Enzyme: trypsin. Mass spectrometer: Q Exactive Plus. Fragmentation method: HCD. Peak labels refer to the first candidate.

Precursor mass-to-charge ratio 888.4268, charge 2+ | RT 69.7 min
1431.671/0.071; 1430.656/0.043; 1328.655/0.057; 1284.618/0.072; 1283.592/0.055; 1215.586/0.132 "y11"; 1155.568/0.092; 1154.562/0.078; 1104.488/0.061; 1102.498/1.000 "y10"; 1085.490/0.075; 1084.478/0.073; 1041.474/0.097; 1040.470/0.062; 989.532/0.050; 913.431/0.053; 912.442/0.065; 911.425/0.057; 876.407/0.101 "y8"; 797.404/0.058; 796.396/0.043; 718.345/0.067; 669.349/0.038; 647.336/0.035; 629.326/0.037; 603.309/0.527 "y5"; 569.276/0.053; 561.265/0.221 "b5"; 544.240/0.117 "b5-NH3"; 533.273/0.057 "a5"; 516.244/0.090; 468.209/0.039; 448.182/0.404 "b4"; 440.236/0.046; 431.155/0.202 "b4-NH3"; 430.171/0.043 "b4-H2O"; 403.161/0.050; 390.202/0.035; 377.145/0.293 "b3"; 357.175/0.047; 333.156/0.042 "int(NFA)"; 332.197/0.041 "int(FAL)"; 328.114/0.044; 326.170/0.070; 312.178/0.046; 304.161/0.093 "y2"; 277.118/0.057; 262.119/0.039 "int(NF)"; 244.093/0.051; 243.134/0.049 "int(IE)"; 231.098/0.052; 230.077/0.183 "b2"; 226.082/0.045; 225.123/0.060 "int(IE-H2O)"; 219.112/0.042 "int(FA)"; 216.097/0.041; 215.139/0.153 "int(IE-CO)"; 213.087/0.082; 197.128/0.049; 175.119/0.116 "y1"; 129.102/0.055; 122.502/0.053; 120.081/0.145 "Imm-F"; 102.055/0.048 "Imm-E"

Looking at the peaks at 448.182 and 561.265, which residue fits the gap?
The gap amounts to 113.083; the matching residue is leucine or isoleucine (L/I) at residue mass 113.084.

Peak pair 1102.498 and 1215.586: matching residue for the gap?
Measured gap 113.088 versus residue mass 113.084: a match to leucine or isoleucine (L/I).

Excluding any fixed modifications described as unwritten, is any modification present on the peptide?
Affirmative: deamidation on N11.

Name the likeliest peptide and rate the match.
DNFALIPEGTN[Deamidated]GIEER (prob. 0.99)

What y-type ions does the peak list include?
y1, y2, y5, y8, y10 and y11.

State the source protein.
Dihydropyrimidinase-related protein 4 (DPYSL4, O14531), residues 346 to 361.

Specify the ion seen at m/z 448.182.
The ion observed at m/z 448.182 is b4. It represents the first 4 residues (DNFA), charge 1+.

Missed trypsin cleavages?
None were missed.